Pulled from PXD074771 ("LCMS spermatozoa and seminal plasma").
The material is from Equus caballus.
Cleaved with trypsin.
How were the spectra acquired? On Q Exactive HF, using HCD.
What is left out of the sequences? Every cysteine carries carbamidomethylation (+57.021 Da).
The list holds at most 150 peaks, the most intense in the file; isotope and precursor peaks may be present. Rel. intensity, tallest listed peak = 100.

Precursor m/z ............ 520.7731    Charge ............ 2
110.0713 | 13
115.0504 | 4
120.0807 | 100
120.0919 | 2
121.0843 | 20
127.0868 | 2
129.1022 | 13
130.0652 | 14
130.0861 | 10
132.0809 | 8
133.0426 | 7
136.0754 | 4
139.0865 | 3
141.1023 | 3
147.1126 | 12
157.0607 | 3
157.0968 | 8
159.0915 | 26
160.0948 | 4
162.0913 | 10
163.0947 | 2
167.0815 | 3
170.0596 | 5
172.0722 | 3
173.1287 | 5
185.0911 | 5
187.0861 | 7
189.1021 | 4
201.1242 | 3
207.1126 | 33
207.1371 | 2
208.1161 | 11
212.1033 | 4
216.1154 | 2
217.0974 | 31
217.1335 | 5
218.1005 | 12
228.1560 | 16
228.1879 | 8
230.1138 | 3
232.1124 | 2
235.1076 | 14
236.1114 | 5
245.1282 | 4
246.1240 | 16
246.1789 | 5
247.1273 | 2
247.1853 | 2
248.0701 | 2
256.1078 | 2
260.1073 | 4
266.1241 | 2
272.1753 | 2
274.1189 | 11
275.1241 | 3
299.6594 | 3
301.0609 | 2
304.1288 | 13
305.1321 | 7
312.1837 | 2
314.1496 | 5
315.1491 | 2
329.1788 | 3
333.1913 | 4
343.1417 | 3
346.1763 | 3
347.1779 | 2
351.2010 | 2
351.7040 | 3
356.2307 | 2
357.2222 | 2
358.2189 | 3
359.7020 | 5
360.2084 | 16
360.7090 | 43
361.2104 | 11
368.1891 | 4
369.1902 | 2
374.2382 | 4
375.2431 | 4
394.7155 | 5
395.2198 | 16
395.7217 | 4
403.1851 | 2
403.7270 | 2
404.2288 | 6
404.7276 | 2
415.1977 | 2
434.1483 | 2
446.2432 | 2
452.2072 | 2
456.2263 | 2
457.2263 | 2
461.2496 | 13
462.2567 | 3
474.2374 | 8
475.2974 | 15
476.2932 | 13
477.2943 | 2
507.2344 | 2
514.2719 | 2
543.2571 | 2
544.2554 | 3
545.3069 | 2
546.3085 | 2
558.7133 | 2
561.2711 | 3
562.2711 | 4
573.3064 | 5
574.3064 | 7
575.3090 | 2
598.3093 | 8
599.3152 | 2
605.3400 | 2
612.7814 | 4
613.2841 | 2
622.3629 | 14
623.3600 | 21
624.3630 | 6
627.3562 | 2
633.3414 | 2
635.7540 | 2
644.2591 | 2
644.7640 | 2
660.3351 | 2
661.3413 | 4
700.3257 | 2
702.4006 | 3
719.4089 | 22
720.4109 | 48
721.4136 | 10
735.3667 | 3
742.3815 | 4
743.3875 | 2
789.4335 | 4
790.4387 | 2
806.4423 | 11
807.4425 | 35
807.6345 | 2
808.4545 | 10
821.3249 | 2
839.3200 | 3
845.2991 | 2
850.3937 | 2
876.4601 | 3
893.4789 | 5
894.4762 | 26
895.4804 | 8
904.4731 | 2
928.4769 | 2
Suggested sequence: FSSPFTQVK
Confidence in the match: 0.99
Modified residues: none
Chemical formula: C49H73N11O14
Calculated mass: 1039.5338 Da
Precursor mass error: -2.1 ppm
Explained intensity: 36%
Cleavages seen: 7 of 8
From protein: Deoxyribonuclease-1 (DNASE1, Q4AEE3)
Position in protein: 140-148
Measured neutral mass: 1039.532 Da
Order not fixed by the main ion series: F5-T6
Fragment annotation:
y1	147.1126
y2	246.1789
y3	374.2382
y5	622.3629
y6	719.4089
y6²⁺	360.2084
y7	806.4423
y7²⁺	403.7270
y8	893.4789
b2	235.1076
y1-H2O	129.1022
y1-NH3	130.0861
y3-H2O	356.2307
y5-NH3	605.3400
y6-H2O²⁺	351.2010
y7-H2O²⁺	394.7155
y8-NH3	876.4601
b2-H2O	217.0974
b3-H2O	304.1288
a2	207.1126
int PFT	346.1763
int PFTQ	474.2374
int PFTQV	573.3064
imm(F)	120.0807
imm(F) iso1	121.0843
a2 iso1	208.1161
b2-H2O iso1	218.1005
b2 iso1	236.1114